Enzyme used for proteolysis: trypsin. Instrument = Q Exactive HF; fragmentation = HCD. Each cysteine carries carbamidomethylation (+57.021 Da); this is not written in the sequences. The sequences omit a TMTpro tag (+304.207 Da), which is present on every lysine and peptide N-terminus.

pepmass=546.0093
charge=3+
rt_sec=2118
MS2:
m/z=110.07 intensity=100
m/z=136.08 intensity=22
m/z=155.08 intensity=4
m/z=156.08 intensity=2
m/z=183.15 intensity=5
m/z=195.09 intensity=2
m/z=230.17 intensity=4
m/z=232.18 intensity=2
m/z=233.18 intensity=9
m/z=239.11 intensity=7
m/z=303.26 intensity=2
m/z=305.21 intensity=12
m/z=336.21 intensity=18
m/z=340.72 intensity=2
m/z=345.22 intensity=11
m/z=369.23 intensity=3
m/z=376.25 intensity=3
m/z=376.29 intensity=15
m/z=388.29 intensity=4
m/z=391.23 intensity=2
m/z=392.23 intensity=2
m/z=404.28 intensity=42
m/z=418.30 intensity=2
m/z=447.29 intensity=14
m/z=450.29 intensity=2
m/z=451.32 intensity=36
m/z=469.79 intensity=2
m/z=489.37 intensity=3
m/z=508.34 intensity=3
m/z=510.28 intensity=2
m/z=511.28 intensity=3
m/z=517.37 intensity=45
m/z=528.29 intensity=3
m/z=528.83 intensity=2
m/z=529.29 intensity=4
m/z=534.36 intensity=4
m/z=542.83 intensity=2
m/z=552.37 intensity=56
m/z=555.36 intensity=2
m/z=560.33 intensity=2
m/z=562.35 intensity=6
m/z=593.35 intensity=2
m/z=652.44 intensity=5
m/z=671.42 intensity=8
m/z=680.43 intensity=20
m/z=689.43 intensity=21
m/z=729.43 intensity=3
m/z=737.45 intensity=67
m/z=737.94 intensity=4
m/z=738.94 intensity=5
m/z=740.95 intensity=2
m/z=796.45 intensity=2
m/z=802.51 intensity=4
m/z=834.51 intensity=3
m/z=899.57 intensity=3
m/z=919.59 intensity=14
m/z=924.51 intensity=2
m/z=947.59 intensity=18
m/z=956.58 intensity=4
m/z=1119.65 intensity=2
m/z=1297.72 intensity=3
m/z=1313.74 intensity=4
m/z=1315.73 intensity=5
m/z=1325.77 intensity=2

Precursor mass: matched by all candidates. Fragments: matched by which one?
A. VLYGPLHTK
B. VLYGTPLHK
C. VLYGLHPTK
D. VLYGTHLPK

Answer: A

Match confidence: 99%
Ions assigned: imm. H 110.07, imm. Y 136.08, int GP 155.08, int HT 239.11, tag ion 305.21, y3-H2O++ 336.21, y3++ 345.22, a1 376.29, b1 404.28, y5++ 450.29, y1 451.32, y6-H2O++ 469.79, a2 489.37, b2 517.37, y2-H2O 534.36, b7++ 542.83, y2 552.37, y7++ 560.33, b8++ 593.35, a3 652.44, y3-H2O 671.42, b3 680.43, y3 689.43, b4 737.45, y4 802.51, b5 834.51, y5 899.57, a6 919.59, b6 947.59, y6 956.58, y7 1119.65